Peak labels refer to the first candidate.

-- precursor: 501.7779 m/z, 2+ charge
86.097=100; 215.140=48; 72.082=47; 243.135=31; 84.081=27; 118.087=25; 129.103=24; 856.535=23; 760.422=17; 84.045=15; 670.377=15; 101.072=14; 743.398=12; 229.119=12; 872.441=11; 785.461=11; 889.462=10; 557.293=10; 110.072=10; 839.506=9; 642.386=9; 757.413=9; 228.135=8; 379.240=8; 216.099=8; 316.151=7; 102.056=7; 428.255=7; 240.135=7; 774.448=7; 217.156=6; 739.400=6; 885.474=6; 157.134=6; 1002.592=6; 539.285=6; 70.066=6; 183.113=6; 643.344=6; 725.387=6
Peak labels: 118.087 [y1+]; 760.422 [y7+]; 889.462 [y8+]; 243.135 [b2+]; 557.293 [b5+]; 670.377 [b6+]; 757.413 [b7+]; 885.474 [b8+]; 228.135 [y2-H2O+]; 229.119 [y2-NH3+]; 316.151 [y3-NH3+]; 428.255 [y4-H2O+]; 743.398 [y7-NH3+]; 872.441 [y8-NH3+]; 539.285 [b5-H2O+]; 739.400 [b7-H2O+]; 215.140 [a2+]; 642.386 [a6+]; 216.099 [internal SQ]; 72.082 [imm. V]; 84.045 [imm. E-H2O]; 84.081 [imm. K-NH3]; 86.097 [imm. L/I]; 101.072 [imm. Q]; 102.056 [imm. E]
Possible sequences:
* LEEKGLSQV (99%)
Modified residues: none
Share of listed intensity explained: 77%
Source protein: DISP complex protein LRCH3 (LRCH3, Q96II8)
Residues: 746-754
Neutral mass: 1001.541 Da
Order not fixed by the main ion series: E3-G5

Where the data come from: Sample organism: Homo sapiens. Conditions of this sample: extract: MHC class I immunoprecipitated peptides. Enzyme field: none; sample not digested. MS/MS acquired on orbitrap.